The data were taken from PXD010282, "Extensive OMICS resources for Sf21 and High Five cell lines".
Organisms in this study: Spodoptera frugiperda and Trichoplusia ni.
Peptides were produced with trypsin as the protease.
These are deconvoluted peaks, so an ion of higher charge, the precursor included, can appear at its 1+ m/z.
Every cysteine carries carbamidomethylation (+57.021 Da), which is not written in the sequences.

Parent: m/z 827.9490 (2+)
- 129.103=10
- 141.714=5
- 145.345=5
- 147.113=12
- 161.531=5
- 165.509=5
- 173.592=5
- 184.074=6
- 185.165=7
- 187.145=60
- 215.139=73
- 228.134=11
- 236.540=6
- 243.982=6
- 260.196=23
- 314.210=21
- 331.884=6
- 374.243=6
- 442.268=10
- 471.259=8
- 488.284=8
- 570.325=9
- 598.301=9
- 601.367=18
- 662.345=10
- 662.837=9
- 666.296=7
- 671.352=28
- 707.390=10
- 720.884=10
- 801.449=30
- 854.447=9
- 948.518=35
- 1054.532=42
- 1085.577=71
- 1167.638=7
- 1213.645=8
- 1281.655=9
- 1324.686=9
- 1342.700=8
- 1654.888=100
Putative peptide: TLVQQHFAEINNLK
Confidence: 0.99
Mods: none; Molecular formula: C74H119N21O22; Precursor error: -0.2 ppm; Cleavages seen: 11 of 13; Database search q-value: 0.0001; Protein match: GRIP and coiled-coil domain-containing protein 1 isoform X1 (LOC113497313, A0A7E5VWA0); Protein positions: 113-126; Taxon: Trichoplusia ni; Precursor neutral mass: 1653.883 Da
Matched peaks: y(1) 147.11; y(2) 260.20; y(3) 374.24; y(4) 488.28; y(5) 601.37; y(7) 801.45; y(8) 948.52; y(9) 1085.58; y(10) 1213.65; y(11)++ 671.35; y(12)++ 720.88; b(2) 215.14; b(3) 314.21; b(4) 442.27; b(5) 570.33; b(6) 707.39; b(7) 854.45; b(9) 1054.53; b(10) 1167.64; b(11) 1281.66; y(1)-H2O 129.10; y(4)-NH3 471.26; y(11)-NH3 1324.69; y(11)-H2O++ 662.35; y(11)-NH3++ 662.84; a(2) 187.15; precursor 1654.89; internal-VQ 228.13